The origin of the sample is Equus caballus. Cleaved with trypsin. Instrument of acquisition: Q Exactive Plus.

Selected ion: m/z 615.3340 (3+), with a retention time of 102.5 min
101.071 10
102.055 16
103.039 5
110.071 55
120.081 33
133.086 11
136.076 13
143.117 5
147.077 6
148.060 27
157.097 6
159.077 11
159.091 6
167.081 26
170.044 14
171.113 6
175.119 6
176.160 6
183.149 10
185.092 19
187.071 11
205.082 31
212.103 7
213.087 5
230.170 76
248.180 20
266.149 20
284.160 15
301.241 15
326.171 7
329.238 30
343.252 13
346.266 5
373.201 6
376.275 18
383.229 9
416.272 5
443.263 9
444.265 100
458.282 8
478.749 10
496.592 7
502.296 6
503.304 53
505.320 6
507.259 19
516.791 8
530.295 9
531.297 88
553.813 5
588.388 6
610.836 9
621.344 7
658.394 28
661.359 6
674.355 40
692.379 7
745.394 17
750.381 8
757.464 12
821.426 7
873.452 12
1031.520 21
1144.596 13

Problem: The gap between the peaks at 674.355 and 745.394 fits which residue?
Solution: A residue mass of 71.037, that of alanine (A), matches the observed gap of 71.039.

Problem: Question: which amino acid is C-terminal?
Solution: Glutamate (E)

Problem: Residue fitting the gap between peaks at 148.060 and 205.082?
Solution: Measured gap 57.022 versus residue mass 57.021: a match to glycine (G).

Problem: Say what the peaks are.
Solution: cleaved tag at 230.17; b4 at 674.36; y2 at 205.08; b1 at 329.24; y1 at 148.06; b8 at 1031.52; internal PSV-H2O at 266.15; b5 at 745.39; Imm-E at 102.06; internal PSV at 284.16; a1 at 301.24; b9 at 1144.60; b6 at 873.45; y2-H2O at 187.07; Imm-Q at 101.07; internal PSVV at 383.23; b2 at 458.28

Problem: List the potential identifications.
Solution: {"(tmt)-VETDAQTGLPSVVLGE": "near certain"}

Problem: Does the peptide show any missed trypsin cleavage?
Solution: No.

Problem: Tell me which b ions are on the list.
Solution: b1, b2, b4, b5, b6, b8 and b9.